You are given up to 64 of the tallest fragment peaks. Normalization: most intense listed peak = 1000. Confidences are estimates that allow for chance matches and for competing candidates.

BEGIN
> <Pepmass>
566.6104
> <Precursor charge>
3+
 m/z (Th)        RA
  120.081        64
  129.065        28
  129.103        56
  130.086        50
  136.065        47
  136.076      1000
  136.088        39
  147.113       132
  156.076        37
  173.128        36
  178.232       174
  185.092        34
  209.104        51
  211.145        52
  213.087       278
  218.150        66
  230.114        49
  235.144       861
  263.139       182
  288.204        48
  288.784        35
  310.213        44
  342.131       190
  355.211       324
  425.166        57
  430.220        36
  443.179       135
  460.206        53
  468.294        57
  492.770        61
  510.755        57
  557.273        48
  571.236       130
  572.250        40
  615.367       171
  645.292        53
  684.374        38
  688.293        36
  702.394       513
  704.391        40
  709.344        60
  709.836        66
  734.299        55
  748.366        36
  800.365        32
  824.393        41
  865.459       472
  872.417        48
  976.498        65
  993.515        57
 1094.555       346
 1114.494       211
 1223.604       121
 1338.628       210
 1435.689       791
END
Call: VYPDETQYSFIHAK [confident]
PTMs: none; Mass error: -0.2 ppm; Share of listed intensity explained: 82%; Backbone bonds with an ion: 12 of 13; Source protein: NudC domain-containing protein 1 (LOC113493680, A0A7E5VGN7); Residues: 42-55; Neutral mass: 1696.809 Da
Peaks accounted for:
  147.113 y1
  218.150 y2
  355.211 y3
  468.294 y4
  615.367 y5
  702.394 y6
  865.459 y7
  993.515 y8
  1094.555 y9
  1223.604 y10
  1338.628 y11
  1435.689 y12
  263.139 b2
  129.103 y1-H2O
  130.086 y1-NH3
  976.498 y8-NH3
  709.344 y12-H2O²⁺
  709.836 y12-NH3²⁺
  235.144 a2
  185.092 internal-PD-CO
  209.104 internal-HA
  213.087 internal-PD
  230.114 internal-TQ
  342.131 internal-PDE
  443.179 internal-PDET
  571.236 internal-PDETQ
  734.299 internal-PDETQY
  120.081 F immonium
  136.076 Y immonium

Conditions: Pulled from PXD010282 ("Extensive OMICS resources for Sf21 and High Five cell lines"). The study covers Spodoptera frugiperda and Trichoplusia ni. Sample details: strain: High Five; material: cells; extract: tryptic peptides, high pH reversed-phase prefractionated; method: MaxQuant Andromeda peak list, HCD FTMS. Digestion: trypsin. Where isotope peaks gave a fragment's charge, it was converted to its singly charged m/z.